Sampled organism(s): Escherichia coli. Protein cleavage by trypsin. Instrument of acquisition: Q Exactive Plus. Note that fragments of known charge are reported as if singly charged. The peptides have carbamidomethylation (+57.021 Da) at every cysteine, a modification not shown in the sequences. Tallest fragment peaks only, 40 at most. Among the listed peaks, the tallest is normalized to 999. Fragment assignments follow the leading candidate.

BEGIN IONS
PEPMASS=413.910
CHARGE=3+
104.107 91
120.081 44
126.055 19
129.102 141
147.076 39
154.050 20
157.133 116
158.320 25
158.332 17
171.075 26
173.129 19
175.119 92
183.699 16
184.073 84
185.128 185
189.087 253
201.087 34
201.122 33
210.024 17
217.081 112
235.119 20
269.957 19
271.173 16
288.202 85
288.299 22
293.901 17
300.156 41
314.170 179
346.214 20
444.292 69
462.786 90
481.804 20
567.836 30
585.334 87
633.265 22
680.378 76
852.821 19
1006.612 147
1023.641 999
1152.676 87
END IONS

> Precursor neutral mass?
1238.708 Da, found by subtracting 1.00728 from the m/z and multiplying the difference by 3.

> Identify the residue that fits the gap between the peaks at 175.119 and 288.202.
For a gap of 113.083, the match is leucine or isoleucine (L/I), with residue mass 113.084.

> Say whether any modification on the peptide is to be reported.
None.

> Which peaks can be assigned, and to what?
y(1) +R: 175.119
y(2) +L: 288.202
y(4) +GV: 444.292
y(8)^2: 462.786
y(9) +V: 1023.641
y(10) +E: 1152.676
b(2) +SE: 217.081
b(5) +VRL: 585.334
y(2)-NH3: 271.173
y(9)-NH3: 1006.612
y(10)-H2O^2: 567.836
a(2): 189.087

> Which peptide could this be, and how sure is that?
1. SEVRLPNGVLR, probability 0.99